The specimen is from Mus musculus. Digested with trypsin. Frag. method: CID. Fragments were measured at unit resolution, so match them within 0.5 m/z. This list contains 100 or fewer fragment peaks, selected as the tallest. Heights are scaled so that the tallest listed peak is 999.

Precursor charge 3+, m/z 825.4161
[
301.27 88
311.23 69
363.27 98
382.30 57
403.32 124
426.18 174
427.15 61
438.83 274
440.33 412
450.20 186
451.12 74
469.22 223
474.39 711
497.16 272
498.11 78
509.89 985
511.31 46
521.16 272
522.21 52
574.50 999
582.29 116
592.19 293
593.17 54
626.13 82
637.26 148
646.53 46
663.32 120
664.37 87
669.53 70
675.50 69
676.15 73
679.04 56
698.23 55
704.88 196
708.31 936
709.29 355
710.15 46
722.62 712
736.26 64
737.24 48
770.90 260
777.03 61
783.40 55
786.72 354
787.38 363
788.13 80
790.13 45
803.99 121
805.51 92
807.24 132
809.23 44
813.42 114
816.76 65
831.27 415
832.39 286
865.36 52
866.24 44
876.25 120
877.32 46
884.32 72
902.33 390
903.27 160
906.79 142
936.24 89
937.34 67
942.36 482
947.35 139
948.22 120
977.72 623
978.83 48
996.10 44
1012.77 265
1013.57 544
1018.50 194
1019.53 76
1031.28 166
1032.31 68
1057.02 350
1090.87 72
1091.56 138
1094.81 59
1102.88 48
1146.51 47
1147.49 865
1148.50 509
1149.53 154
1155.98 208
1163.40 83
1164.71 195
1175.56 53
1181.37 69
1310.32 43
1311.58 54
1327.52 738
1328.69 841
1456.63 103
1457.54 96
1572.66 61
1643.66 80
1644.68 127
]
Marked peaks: 509.89: b10^2 | 708.31: b6 | 1147.49: b11 | 1327.52: y14 | 722.62: b14^2 | 474.39: b9^2 | 977.72: b20^2 | 1148.50: b11 M+1 | 942.36: b19^2 | 831.27: y9 | 902.33: y10 | 709.29: b6 M+1 | 786.72: b15^2 | 1057.02: b22^2 | 592.19: y6 | 832.39: y9 M+1 | 438.83: b8^2 | 521.16: y5 | 1012.77: b21^2 | 469.22: b3 | 1164.71: b24^2 | 1018.50: b10 | 450.20: y4 | 1031.28: y11 | 903.27: y10 M+1 | 637.26: b5 | 906.79: b18^2 | 947.35: b9 | 403.32: b7^2 | 663.32: y7 | 813.42: b16-H2O^2 or y9-H2O | 1456.63: y15 | 1457.54: y15 M+1 | 805.51: b7 | 301.27: b1 | 1643.66: b16 | 1019.53: b10 M+1 | 884.32: y10-H2O | 1032.31: y11 M+1 | 1572.66: b15 | 593.17: y6 M+1 | 522.21: y5 M+1
Hits:
1) [+229.1629]-APAPAAPAAAEPQAEAPAAAASSEQ - confident, 99%
Modifications: a TMT 6/10/11-plex tag on the N-terminus
Molecular formula: C103[13C]4H169N28[15N]O38
Theoretical neutral mass: 2473.2288 Da
Mass error: -0.9 ppm
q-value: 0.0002
Protein match: Brain acid soluble protein 1 (Basp1, Q91XV3)
Location: 196-220
Specificity: one end was not made by the enzyme
Order not shown by the fragments: P2-A3, P4-A5, P12-A14, P17-A18, S23-E24